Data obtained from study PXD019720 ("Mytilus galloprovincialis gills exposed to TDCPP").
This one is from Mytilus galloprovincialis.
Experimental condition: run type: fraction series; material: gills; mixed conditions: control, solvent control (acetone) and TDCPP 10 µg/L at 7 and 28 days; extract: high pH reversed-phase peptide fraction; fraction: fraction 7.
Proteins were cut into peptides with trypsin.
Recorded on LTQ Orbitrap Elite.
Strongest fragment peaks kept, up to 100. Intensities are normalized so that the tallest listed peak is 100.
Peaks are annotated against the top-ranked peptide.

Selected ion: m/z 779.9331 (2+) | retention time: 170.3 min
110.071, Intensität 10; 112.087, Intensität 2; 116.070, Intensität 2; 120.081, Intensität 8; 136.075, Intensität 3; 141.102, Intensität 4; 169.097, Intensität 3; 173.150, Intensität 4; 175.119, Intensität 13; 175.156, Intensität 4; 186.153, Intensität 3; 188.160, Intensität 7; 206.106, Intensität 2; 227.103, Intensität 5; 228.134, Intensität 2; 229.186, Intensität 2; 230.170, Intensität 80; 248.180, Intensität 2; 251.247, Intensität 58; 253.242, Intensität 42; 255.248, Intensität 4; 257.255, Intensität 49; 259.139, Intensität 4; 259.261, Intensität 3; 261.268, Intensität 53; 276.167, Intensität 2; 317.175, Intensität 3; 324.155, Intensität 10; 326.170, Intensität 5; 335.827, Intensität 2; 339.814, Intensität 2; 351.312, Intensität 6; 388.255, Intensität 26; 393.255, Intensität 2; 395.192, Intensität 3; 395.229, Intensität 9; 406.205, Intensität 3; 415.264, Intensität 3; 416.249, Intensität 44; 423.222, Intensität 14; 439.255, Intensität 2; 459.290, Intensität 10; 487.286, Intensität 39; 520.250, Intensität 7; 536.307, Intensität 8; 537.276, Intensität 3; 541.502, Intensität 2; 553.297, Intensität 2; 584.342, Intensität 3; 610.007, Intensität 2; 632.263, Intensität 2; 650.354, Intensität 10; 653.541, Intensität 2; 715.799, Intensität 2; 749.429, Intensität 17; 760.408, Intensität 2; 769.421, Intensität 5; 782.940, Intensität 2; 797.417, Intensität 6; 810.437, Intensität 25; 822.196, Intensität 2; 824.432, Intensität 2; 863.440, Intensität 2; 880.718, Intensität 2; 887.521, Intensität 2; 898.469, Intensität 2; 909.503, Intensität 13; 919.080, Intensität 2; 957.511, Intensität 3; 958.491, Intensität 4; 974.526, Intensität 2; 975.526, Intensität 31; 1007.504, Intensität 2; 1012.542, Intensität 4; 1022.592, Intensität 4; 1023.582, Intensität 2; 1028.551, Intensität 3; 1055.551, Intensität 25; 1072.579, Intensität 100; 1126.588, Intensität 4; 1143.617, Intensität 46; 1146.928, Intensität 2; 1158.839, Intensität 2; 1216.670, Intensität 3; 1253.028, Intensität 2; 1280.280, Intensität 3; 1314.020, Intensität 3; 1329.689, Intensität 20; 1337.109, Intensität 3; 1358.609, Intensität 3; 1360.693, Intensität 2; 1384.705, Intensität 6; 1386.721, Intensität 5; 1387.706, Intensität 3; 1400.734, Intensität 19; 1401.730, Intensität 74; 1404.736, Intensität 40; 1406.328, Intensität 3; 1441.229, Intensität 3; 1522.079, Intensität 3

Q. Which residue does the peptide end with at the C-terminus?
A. Arginine [R].

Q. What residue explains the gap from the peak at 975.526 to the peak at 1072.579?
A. A difference of 97.053 is observed; it matches proline (P), residue mass 97.053.

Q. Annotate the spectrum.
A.
175.119 → y_1
276.167 → y_2
537.276 → y_4
749.429 → y_6
975.526 → y_8
1072.579 → y_9
1143.617 → y_10
416.249 → b_1
487.286 → b_2
584.342 → b_3
810.437 → b_5
909.503 → b_6
1022.592 → b_7
259.139 → y_2-NH3
406.205 → y_3-NH3
520.250 → y_4-NH3
317.175 → y_5-NH3++
957.511 → y_8-H2O
958.491 → y_8-NH3
1055.551 → y_9-NH3
1126.588 → y_10-NH3
388.255 → a_1
459.290 → a_2
141.102 → internal-AP-CO
169.097 → internal-AP
227.103 → internal-PE
228.134 → internal-LN
324.155 → internal-PPE
326.170 → internal-PEV
395.192 → internal-APPE
423.222 → internal-PPEV
439.255 → internal-PEVL
536.307 → internal-PPEVL
553.297 → internal-PEVLN
650.354 → internal-PPEVLN
112.087 → imm. R-NH3
120.081 → imm. F
230.170 → tag ion

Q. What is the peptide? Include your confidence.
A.
1. [TMT6plex]-WAPPEVLNFTR (99%)

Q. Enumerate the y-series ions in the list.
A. y1, y2, y4, y6, y8, y9 and y10.

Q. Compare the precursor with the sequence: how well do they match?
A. Using the theoretical m/z of 779.9326, one obtains an error of +0.6 ppm.

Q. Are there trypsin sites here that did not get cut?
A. Count: 0.

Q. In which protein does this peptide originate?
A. Tyrosine-protein kinase (MGAL_10B061518, A0A8B6GTZ4), residues 541 to 551.